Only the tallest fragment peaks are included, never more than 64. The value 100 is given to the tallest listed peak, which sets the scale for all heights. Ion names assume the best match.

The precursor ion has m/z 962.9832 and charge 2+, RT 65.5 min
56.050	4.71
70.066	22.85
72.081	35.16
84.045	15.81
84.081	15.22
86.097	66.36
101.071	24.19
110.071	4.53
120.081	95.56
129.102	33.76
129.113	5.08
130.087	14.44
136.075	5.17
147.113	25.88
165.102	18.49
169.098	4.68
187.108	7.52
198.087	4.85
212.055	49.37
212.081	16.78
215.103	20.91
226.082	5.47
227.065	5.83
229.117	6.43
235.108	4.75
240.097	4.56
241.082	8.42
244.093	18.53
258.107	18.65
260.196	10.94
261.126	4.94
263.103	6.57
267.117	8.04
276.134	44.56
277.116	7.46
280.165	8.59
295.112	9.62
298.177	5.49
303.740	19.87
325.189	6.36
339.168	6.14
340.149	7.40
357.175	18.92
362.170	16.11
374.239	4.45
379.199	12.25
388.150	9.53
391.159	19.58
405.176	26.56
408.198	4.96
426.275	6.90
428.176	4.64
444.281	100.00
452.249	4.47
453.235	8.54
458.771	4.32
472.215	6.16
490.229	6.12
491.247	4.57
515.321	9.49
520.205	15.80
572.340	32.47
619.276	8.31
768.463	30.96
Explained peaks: y1 +K (147.113), y2 +I (260.196), y4 +PS (444.281), y5 +A (515.321), y6 +G (572.340), y8 +PV (768.463), b2 +VD (215.103), b3 +F (362.170), b4 +Q (490.229), b5 +E (619.276), y1-18 (129.102), y1-17 (130.087), y4-18 (426.275), b4-18 (472.215), a2 (187.108), int(AP) (169.098), int(DF-28) (235.108), int(QE-18) (240.097), int(QE) (258.107), int(M[Oxidation]I) (261.126), int(DF) (263.103), int(FM[Oxidation]-28) (267.117), int(FQ) (276.134), int(EF) (277.116), int(PSI-18) (280.165), int(FM[Oxidation]) (295.112), int(PSI) (298.177), int(PVGA) (325.189), int(DFQ) (391.159), int(FQE) (405.176), int(FM[Oxidation]I) (408.198), int(DFQE) (520.205), imm P (70.066), imm V (72.081), imm E-18 (84.045), imm K-17 (84.081), imm L/I (86.097), imm Q (101.071), imm F (120.081)
Candidate: VDFQEFM[Oxidation]IMPVGAPSIK, probability 0.70; else VDFQEFMIM[Oxidation]PVGAPSIK, probability 0.25
The doubt is over which residue is modified.
Protein: Enolase (eno, A0A3F3HFR4)
Location: 161-177
Taxon: Fructobacillus tropaeoli

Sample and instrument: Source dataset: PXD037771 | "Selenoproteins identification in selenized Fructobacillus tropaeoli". Species: Fructobacillus tropaeoli. The sample: strain: CRL 2034; material: cell-free extract; medium: MRSf; time: 24 h growth; extract: size-exclusion chromatography selenium peak fraction, trypsin digest. The protease used was trypsin. Instrument: Q Exactive HF (fragmentation by HCD).